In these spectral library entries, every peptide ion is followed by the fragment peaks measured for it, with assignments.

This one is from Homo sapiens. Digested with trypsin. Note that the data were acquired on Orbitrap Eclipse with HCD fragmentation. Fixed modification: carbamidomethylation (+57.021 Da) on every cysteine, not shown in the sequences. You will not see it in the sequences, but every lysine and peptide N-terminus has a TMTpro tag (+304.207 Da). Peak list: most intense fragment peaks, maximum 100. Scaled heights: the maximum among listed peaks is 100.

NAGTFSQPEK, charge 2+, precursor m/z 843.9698
112.40 ... 4.0
112.45 ... 4.4
112.45 ... 3.9
112.46 ... 4.3
112.46 ... 5.4
112.50 ... 4.0
118.60 ... 4.2
118.61 ... 4.6
118.62 ... 4.4
118.63 ... 4.4
120.08 ... 5.0 (F immonium)
125.28 ... 4.5
125.29 ... 4.2
125.31 ... 5.8
125.31 ... 4.6
125.34 ... 4.2
140.45 ... 4.2
140.48 ... 6.2
140.49 ... 5.1
149.10 ... 5.1
149.12 ... 4.6
149.13 ... 6.7
158.58 ... 4.4
158.60 ... 4.4
158.62 ... 5.2
168.84 ... 4.1
168.98 ... 4.1
169.00 ... 4.5
173.15 ... 4.1
175.12 ... 10.8
180.40 ... 4.2
180.43 ... 4.5
181.61 ... 24.7
181.61 ... 23.3
207.12 ... 4.8
212.10 ... 7.5
229.08 ... 4.7
230.17 ... 26.8
232.18 ... 7.0
233.18 ... 13.2
259.82 ... 5.3
305.21 ... 24.7 (tag ion)
344.11 ... 15.0
348.26 ... 5.4
376.25 ... 5.7
388.29 ... 8.8
391.26 ... 4.8 (a1)
397.13 ... 4.1
415.15 ... 6.5
419.26 ... 42.7 (b1)
451.32 ... 37.7 (y1)
462.30 ... 6.8 (a2)
472.17 ... 10.8
490.29 ... 25.2 (b2)
499.25 ... 4.1
521.29 ... 6.1
547.32 ... 18.2 (b3)
580.36 ... 5.0 (y2)
587.35 ... 4.4
604.34 ... 5.6
620.37 ... 8.2 (a4)
630.35 ... 4.7 (b4-H2O)
648.36 ... 19.9 (b4)
677.41 ... 100.0 (y3)
707.36 ... 4.3
707.41 ... 4.2
764.89 ... 5.1
767.44 ... 10.0 (a5)
777.42 ... 5.4 (b5-H2O)
779.61 ... 3.9
788.45 ... 5.1 (y4-NH3)
793.40 ... 4.7
795.43 ... 20.0 (b5)
805.47 ... 5.5 (y4)
811.91 ... 9.1
834.96 ... 4.8 (parent-H2O++)
854.47 ... 4.9 (a6)
864.45 ... 8.1 (b6-H2O)
882.46 ... 17.9 (b6)
892.51 ... 14.4 (y5)
899.49 ... 16.9
927.46 ... 7.4
964.51 ... 4.3
982.53 ... 7.0 (a7)
992.51 ... 14.4 (b7-H2O)
993.50 ... 7.2 (b7-NH3)
1010.52 ... 32.1 (b7)
1027.00 ... 5.5
1035.52 ... 5.2
1187.61 ... 4.3
1197.65 ... 5.1 (y8)
1268.69 ... 4.0 (y9)
1466.70 ... 6.4
1467.69 ... 6.7
1512.78 ... 4.2
1525.81 ... 5.7
1526.59 ... 4.7
1526.79 ... 14.6
1529.80 ... 7.3
1531.81 ... 11.0
Est. probability: 0.99

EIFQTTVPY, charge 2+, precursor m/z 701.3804
110.07 ... 9.4
112.06 ... 4.1
112.07 ... 4.1
112.07 ... 4.1
112.07 ... 4.5
118.20 ... 4.8
120.08 ... 39.7 (F immonium)
124.86 ... 3.9
136.08 ... 13.2 (Y immonium)
139.98 ... 3.9
139.99 ... 5.1
148.58 ... 3.8
148.59 ... 3.8
148.59 ... 4.2
148.61 ... 3.8
158.02 ... 4.1
158.03 ... 4.3
158.04 ... 4.1
159.09 ... 23.6
167.08 ... 6.8
168.38 ... 4.8
169.10 ... 6.8
175.12 ... 12.2
179.79 ... 4.7
181.61 ... 4.0
181.61 ... 42.9
185.09 ... 10.8 (int(TT-H2O))
195.08 ... 4.4
203.10 ... 3.9 (int(TT))
206.39 ... 4.6
212.10 ... 6.2
230.17 ... 11.3
233.18 ... 5.5
239.36 ... 4.2
256.13 ... 5.3
276.13 ... 10.1 (int(FQ))
278.11 ... 4.5
279.13 ... 100.0 (y2)
279.14 ... 4.3
280.93 ... 4.1
295.14 ... 8.0
305.21 ... 16.6 (tag ion)
305.89 ... 3.9
323.22 ... 7.0
347.71 ... 9.0
359.17 ... 4.8
388.29 ... 7.1
390.30 ... 6.3
406.26 ... 3.9 (a1)
418.30 ... 7.5
434.26 ... 42.2 (b1)
451.32 ... 22.9
453.25 ... 5.2
453.76 ... 11.5
504.28 ... 6.9
519.34 ... 4.9 (a2)
546.36 ... 6.7
547.34 ... 90.8 (b2)
548.37 ... 4.8
564.40 ... 5.9
579.29 ... 4.9
580.34 ... 6.9
604.36 ... 4.5
619.38 ... 4.4
628.34 ... 4.1
651.38 ... 8.2
666.41 ... 4.7 (a3)
674.41 ... 6.4
692.46 ... 4.3
694.41 ... 49.9 (b3)
695.37 ... 4.2
718.45 ... 4.1
784.47 ... 4.8
788.45 ... 14.3
795.48 ... 4.2
822.46 ... 16.4 (b4)
823.47 ... 20.1
864.45 ... 4.2
901.54 ... 8.5
906.50 ... 7.3
913.47 ... 11.2
914.47 ... 27.1
923.51 ... 6.2 (b5)
924.51 ... 12.2
963.52 ... 4.5
981.53 ... 5.3
985.57 ... 4.6
989.54 ... 10.0
1006.55 ... 18.4 (b6-H2O)
1007.55 ... 37.9
1014.62 ... 4.1
1024.56 ... 5.6 (b6)
1025.56 ... 9.8
1028.51 ... 4.4
1106.62 ... 8.2
1241.71 ... 8.3
1242.60 ... 5.3
1242.72 ... 8.5
1245.74 ... 4.9
1247.74 ... 5.2
Est. probability: 0.99

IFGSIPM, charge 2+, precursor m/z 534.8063
111.96 ... 1.0
112.00 ... 1.3
112.04 ... 1.4
112.04 ... 1.8
112.07 ... 1.3
118.09 ... 1.0
118.09 ... 1.2
118.13 ... 1.4
118.16 ... 1.1
118.18 ... 1.3
118.18 ... 1.9
118.20 ... 1.3
120.08 ... 3.4 (F immonium)
124.78 ... 1.1
124.81 ... 1.2
124.83 ... 1.8
139.89 ... 1.2
139.95 ... 1.7
139.96 ... 1.4
148.50 ... 1.0
148.56 ... 1.5
148.57 ... 1.7
148.60 ... 1.1
150.06 ... 1.3 (y1)
157.92 ... 1.3
157.92 ... 1.2
157.99 ... 1.5
158.03 ... 1.3
159.09 ... 1.4
168.27 ... 1.2
168.35 ... 1.8
168.39 ... 1.2
179.67 ... 1.0
179.76 ... 1.4
179.77 ... 1.4
179.77 ... 1.1
181.61 ... 8.6
181.61 ... 5.1
192.33 ... 1.0
192.38 ... 1.5
198.08 ... 2.7
206.36 ... 1.2
206.37 ... 1.3
206.42 ... 1.4
221.93 ... 1.2
221.94 ... 1.3
230.17 ... 2.3
232.18 ... 1.1
239.34 ... 1.5
247.11 ... 100.0 (y2)
258.86 ... 1.3
258.87 ... 1.1
280.89 ... 1.1
305.21 ... 5.6 (tag ion)
345.14 ... 1.4
388.29 ... 1.0
390.30 ... 9.5 (a1)
418.30 ... 27.2 (b1)
451.32 ... 4.3
457.25 ... 1.6
522.36 ... 1.9
565.36 ... 9.4 (b2)
617.39 ... 1.7
622.39 ... 12.9 (b3)
652.40 ... 2.2
679.41 ... 1.8
681.42 ... 15.8 (a4)
686.11 ... 1.0
691.41 ... 22.7 (b4-H2O)
709.42 ... 55.5 (b4)
709.47 ... 1.8
721.43 ... 1.6
722.94 ... 1.8
723.44 ... 2.9
723.94 ... 3.6
776.50 ... 2.8
794.51 ... 14.5 (a5)
804.49 ... 7.4 (b5-H2O)
822.50 ... 9.0 (b5)
831.49 ... 1.9
848.52 ... 1.1
Est. probability: 0.95

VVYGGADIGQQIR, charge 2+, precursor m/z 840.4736
110.07 ... 1.8
116.07 ... 2.1
120.08 ... 1.7
136.08 ... 1.9 (Y immonium)
158.09 ... 5.1 (y1-NH3)
175.12 ... 22.3 (y1)
181.61 ... 10.3
181.62 ... 2.6
186.09 ... 4.4 (int(GQ))
197.13 ... 1.6
201.12 ... 1.5 (int(DI-CO))
214.15 ... 1.6 (int(QI-CO))
229.12 ... 1.6 (int(DI))
230.17 ... 10.2
232.18 ... 2.2
233.18 ... 3.3
240.10 ... 1.8
242.15 ... 1.9 (int(QI))
244.09 ... 1.5 (int(GAD))
257.12 ... 2.0 (int(QQ))
263.14 ... 1.6 (int(VY))
269.10 ... 2.2
271.18 ... 4.4 (y2-NH3)
286.17 ... 2.8
288.20 ... 3.6 (y2)
297.12 ... 2.8
299.17 ... 3.1 (int(IGQ))
301.11 ... 5.8 (int(GGAD))
304.23 ... 2.7
305.21 ... 26.0 (tag ion)
314.15 ... 7.2 (int(GQQ))
316.20 ... 1.9
323.22 ... 1.5
376.29 ... 28.1 (a1)
381.22 ... 3.3
382.21 ... 4.1
390.73 ... 1.5
396.19 ... 1.5
399.23 ... 5.8 (y3-NH3)
404.28 ... 49.1 (b1)
414.20 ... 3.5 (int(DIGQ))
416.26 ... 3.3 (y3)
427.23 ... 5.4 (int(IGQQ))
434.26 ... 3.8
451.32 ... 3.3
464.18 ... 6.0
475.36 ... 3.6 (a2)
493.29 ... 2.2
503.35 ... 21.0 (b2)
507.27 ... 2.4
542.26 ... 2.1
544.32 ... 2.0 (y4)
550.26 ... 2.3
563.25 ... 4.3
567.29 ... 3.0
577.26 ... 2.3
584.31 ... 2.5 (y5-NH3)
601.34 ... 7.8 (y5)
638.42 ... 3.1 (a3)
648.33 ... 1.6
666.41 ... 9.1 (b3)
676.33 ... 2.0
697.40 ... 5.8 (y6-NH3)
714.42 ... 100.0 (y6)
723.44 ... 2.9 (b4)
724.41 ... 2.1
743.38 ... 1.5
780.46 ... 4.0 (b5)
794.41 ... 1.6
812.42 ... 4.1 (y7-NH3)
829.45 ... 5.5 (y7)
851.49 ... 2.8 (b6)
861.41 ... 1.6
900.49 ... 1.9 (y8)
957.51 ... 5.6 (y9)
966.52 ... 21.1 (b7)
997.50 ... 1.8 (y10-NH3)
1014.53 ... 17.5 (y10)
1079.60 ... 3.0 (b8)
1136.62 ... 3.3 (b9)
1160.57 ... 2.2 (y11-NH3)
1177.59 ... 21.6 (y11)
1259.64 ... 1.6 (y12-NH3)
1276.66 ... 29.8 (y12)
1375.73 ... 5.1
1447.77 ... 2.1
1450.78 ... 7.6
1460.73 ... 1.5
1501.78 ... 5.1
1504.79 ... 3.0
1505.79 ... 3.5
1506.79 ... 4.7
1507.79 ... 4.9
1518.80 ... 16.8
1519.80 ... 42.4
1521.81 ... 17.1
1522.81 ... 18.2
1523.82 ... 23.2
1524.82 ... 28.6
1547.80 ... 1.9
Est. probability: 0.99

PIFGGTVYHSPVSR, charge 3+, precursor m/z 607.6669
110.07 ... 33.7 (H immonium)
120.08 ... 42.1 (F immonium)
136.07 ... 29.9 (Y immonium)
158.09 ... 4.2 (y1-NH3)
175.12 ... 24.3 (y1)
181.61 ... 23.7
181.61 ... 16.4
187.64 ... 4.5
197.13 ... 4.4 (int(PV))
198.09 ... 7.9 (int(GGT-H2O))
201.64 ... 4.4
216.10 ... 5.6 (int(GGT))
217.08 ... 4.4
225.10 ... 15.4 (int(HS))
230.17 ... 11.7
245.08 ... 5.8
245.12 ... 4.9 (y2-NH3)
262.12 ... 4.2 (int(FGG))
262.15 ... 4.5 (y2)
269.10 ... 37.0
273.13 ... 5.2 (int(YH-CO))
284.16 ... 4.4 (int(SPV))
286.16 ... 11.6
301.13 ... 17.6 (int(YH))
305.21 ... 31.9 (tag ion)
310.12 ... 11.0
321.68 ... 30.1
331.71 ... 9.2
332.68 ... 17.3 (y6-H2O++)
341.68 ... 21.5 (y6++)
345.15 ... 8.5
360.22 ... 18.0
378.72 ... 5.6
388.16 ... 4.8 (int(YHS))
388.29 ... 6.0
388.73 ... 7.7
406.26 ... 7.6
414.21 ... 6.1 (y7-H2O++)
416.25 ... 8.4
423.22 ... 8.7 (y7++)
425.26 ... 4.6
430.25 ... 11.1
434.26 ... 22.4
439.26 ... 7.4
441.24 ... 6.9 (y4-NH3)
442.27 ... 4.8
443.24 ... 10.2
451.32 ... 38.2
458.27 ... 66.9 (y4)
465.79 ... 12.5
472.75 ... 4.4 (y8++)
479.79 ... 4.6
487.35 ... 18.4 (a2)
507.31 ... 7.6
515.29 ... 6.2
515.35 ... 85.4 (b2)
527.29 ... 6.4 (y5-H2O)
528.28 ... 4.6 (y5-NH3)
545.30 ... 100.0 (y5)
547.34 ... 11.5
559.32 ... 6.6
562.35 ... 4.9
564.33 ... 7.2
570.27 ... 6.8
580.36 ... 23.7
590.34 ... 8.2
601.66 ... 5.1 (parent-H2O+++)
602.00 ... 6.5 (parent-H2O+++ iso1)
604.36 ... 13.3
605.32 ... 10.5
615.42 ... 4.6
619.33 ... 12.0
634.42 ... 5.0 (a3)
638.85 ... 4.8 (b9++)
642.35 ... 7.3
662.42 ... 26.3 (b3)
664.35 ... 7.6 (y6-H2O)
682.36 ... 85.3 (y6)
691.39 ... 7.4
709.40 ... 6.4
719.44 ... 20.1 (b4)
776.46 ... 31.7 (b5)
820.43 ... 11.6
827.41 ... 5.2 (y7-H2O)
830.93 ... 4.3
833.44 ... 4.5
833.48 ... 6.6
845.42 ... 75.3 (y7)
849.51 ... 14.0 (a6)
859.50 ... 33.0 (b6-H2O)
877.51 ... 57.0 (b6)
944.49 ... 14.1 (y8)
946.48 ... 10.3
948.58 ... 4.4 (a7)
958.56 ... 10.3 (b7-H2O)
976.57 ... 25.4 (b7)
1102.56 ... 9.8 (y10)
1139.64 ... 22.6 (b8)
1159.58 ... 26.0 (y11)
1306.65 ... 17.9 (y12)
Est. probability: 0.99

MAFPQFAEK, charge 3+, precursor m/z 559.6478
115.09 ... 9.1
120.08 ... 33.4 (F immonium)
136.08 ... 1.4
173.09 ... 1.5 (int(AE-CO))
181.61 ... 2.7
187.64 ... 2.7
191.12 ... 5.1 (int(AF-CO))
198.09 ... 1.2
198.12 ... 3.5 (int(PQ-CO))
201.09 ... 1.5 (int(AE))
201.64 ... 1.2
217.08 ... 1.2
219.11 ... 3.0 (int(AF))
226.12 ... 31.3 (int(PQ))
230.17 ... 4.7
232.18 ... 1.2
233.18 ... 2.7
281.68 ... 3.2 (y2-H2O++)
305.21 ... 9.4 (tag ion)
327.68 ... 1.1
328.16 ... 3.6
339.20 ... 1.4
339.70 ... 1.7
345.19 ... 1.5
373.19 ... 4.7 (int(FPQ))
373.71 ... 3.5
374.21 ... 3.7
376.21 ... 2.5
384.72 ... 2.0
385.71 ... 1.7
388.29 ... 3.4
404.28 ... 2.5
408.26 ... 2.6 (a1)
435.25 ... 1.2
436.25 ... 16.4 (b1)
438.73 ... 1.0
440.24 ... 1.5
444.22 ... 1.1 (int(AFPQ))
450.32 ... 2.1
451.32 ... 42.7 (y1)
454.76 ... 1.2 (y5-H2O++)
479.30 ... 3.9 (a2)
483.77 ... 2.4
492.77 ... 1.3
503.78 ... 3.3 (y6-NH3++)
506.29 ... 3.0
507.29 ... 51.2 (b2)
512.29 ... 1.9 (y6++)
513.77 ... 2.6
522.35 ... 10.2
549.33 ... 5.5
551.35 ... 5.3
562.35 ... 6.0 (y2-H2O)
579.36 ... 1.6
580.36 ... 30.0 (y2)
614.38 ... 3.2
626.36 ... 16.4 (a3)
633.39 ... 1.4 (y3-H2O)
650.42 ... 3.9
651.40 ... 30.1 (y3)
653.36 ... 6.2
654.36 ... 100.0 (b3)
669.42 ... 6.9
677.39 ... 3.5
721.45 ... 2.7
729.41 ... 2.8
746.41 ... 2.0
747.42 ... 2.4
764.42 ... 1.6
768.44 ... 1.9
780.45 ... 1.3 (y4-H2O)
797.46 ... 1.1
798.46 ... 19.4 (y4)
835.50 ... 2.4
851.47 ... 3.9 (a5)
876.45 ... 1.2
878.46 ... 1.3
879.47 ... 22.1 (b5)
893.46 ... 6.6
894.47 ... 8.4
909.50 ... 4.2 (y5-NH3)
926.52 ... 1.8 (y5)
988.54 ... 1.0
1006.55 ... 1.2 (y6-NH3)
1007.55 ... 1.6
Est. probability: 0.99